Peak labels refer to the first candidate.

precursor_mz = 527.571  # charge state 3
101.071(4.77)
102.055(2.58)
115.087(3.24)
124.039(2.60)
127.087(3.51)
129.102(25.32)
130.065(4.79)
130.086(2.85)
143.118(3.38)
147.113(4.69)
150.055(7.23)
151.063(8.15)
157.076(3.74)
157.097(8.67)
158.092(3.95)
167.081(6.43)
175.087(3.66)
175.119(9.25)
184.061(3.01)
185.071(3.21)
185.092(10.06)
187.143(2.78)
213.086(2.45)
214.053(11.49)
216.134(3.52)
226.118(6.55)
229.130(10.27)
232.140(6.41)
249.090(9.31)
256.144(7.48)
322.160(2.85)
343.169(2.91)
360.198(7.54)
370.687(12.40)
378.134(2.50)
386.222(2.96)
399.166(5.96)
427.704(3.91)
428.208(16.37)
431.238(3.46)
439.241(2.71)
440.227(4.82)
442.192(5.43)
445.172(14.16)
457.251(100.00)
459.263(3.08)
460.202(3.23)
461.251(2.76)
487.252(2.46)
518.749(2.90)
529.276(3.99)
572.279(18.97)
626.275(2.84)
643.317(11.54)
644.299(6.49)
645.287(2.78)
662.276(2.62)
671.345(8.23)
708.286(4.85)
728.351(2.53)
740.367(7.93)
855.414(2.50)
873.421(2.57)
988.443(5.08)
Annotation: [(175.12, "y1 +R"), (232.14, "y2 +G"), (360.20, "y3 +Q"), (457.25, "y4 +P"), (229.13, "y4^2+"), (572.28, "y5 +D"), (671.35, "y6 +V"), (873.42, "y7 +W(ox)"), (988.44, "y8 +D"), (249.09, "b2 +TM(ox)"), (378.13, "b3 +E"), (708.29, "b6 +SKD"), (158.09, "y1-NH3"), (343.17, "y3-NH3"), (439.24, "y4-H2O"), (440.23, "y4-NH3"), (855.41, "y7-H2O"), (428.21, "y7-H2O^2+"), (185.09, "b2-CH4SO"), (213.09, "DP internal"), (216.13, "SK internal"), (226.12, "PQ internal"), (460.20, "ESKD internal"), (101.07, "Q immonium"), (102.06, "E immonium")]
Possible peptides: {"TM(ox)ESKDW(ox)VDPQGR": "90%"}
Modified residues: oxidation on M2 and oxidation on W7
Elemental formula: C65H101N19O25S
Share of listed intensity explained: 53%
From protein: Photosystem II 10 kDa polypeptide, chloroplastic (D9Q98_000259, A0A9D4Z1N8)
Protein's organism: Chlorella vulgaris
Precursor neutral mass: 1579.691 Da
Order not shown by the fragments: T1-M2, S4-K5

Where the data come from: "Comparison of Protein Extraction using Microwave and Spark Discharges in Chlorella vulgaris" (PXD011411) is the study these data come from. Sample source (organism): Chlorella vulgaris. The study compares protein extraction from the green alga Chlorella vulgaris by classical microwave treatment and by a self-developed spark discharge (plasma), and looks at protein modifications to judge which method is gentler. Proteins were recovered from the supernatant and the pellet, processed either directly after treatment or after 2 h incubation on ice. Recorded for this sample: material: whole cells; treatment: spark discharge; extract: pellet; time: directly processed. Digestion: trypsin. Fragmentation was carried out by HCD, with Q Exactive as the instrument.